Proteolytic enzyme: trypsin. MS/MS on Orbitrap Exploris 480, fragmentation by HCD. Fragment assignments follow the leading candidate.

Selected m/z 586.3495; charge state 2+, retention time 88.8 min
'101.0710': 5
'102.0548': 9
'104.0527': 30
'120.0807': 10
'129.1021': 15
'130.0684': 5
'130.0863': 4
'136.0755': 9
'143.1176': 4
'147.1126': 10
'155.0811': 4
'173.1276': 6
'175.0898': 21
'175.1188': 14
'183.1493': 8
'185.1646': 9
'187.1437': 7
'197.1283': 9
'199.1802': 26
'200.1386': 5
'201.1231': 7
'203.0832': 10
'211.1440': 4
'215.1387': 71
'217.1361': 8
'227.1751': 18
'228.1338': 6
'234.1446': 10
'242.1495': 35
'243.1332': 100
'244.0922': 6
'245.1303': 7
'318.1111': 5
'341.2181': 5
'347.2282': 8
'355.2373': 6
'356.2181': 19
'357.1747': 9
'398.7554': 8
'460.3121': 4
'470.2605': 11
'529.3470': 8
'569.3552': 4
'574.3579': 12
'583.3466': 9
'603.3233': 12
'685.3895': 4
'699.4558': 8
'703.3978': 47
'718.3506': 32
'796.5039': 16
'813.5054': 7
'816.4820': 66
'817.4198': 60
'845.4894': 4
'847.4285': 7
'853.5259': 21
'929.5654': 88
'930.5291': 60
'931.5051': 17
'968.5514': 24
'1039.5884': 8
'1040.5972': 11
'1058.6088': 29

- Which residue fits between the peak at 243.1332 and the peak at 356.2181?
  The separation is 113.0849, consistent with leucine or isoleucine (L/I) at residue mass 113.0841.

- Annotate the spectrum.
  y1 147.1126
y2 234.1446
y3 347.2282
y4 460.3121
y5 574.3579
y6 703.3978
y7 816.4820
y8 929.5654
y9 1058.6088
b2 243.1332
b3 356.2181
y1-H2O 129.1021
y1-NH3 130.0863
y6-H2O 685.3895
y9-H2O 1040.5972
a2 215.1387
internal LS-CO 173.1276
internal II-CO 199.1802
internal NL-CO 200.1386
internal LS 201.1231
internal II 227.1751
internal NL 228.1338
internal EN 244.0922
internal NLL 341.2181
internal IEN 357.1747
internal IIEN 470.2605
immonium E 102.0548

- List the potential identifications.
  IEIIENLLSK (confident, 99%)
Probably mixed in: MADGPLGGLLAR, charge 2, m/z 585.82; its peaks: y1 175.1188, b2 203.0832, b3 318.1111, y5 529.3470, y8 796.5039, y9 853.5259, y10 968.5514, y11 1039.5884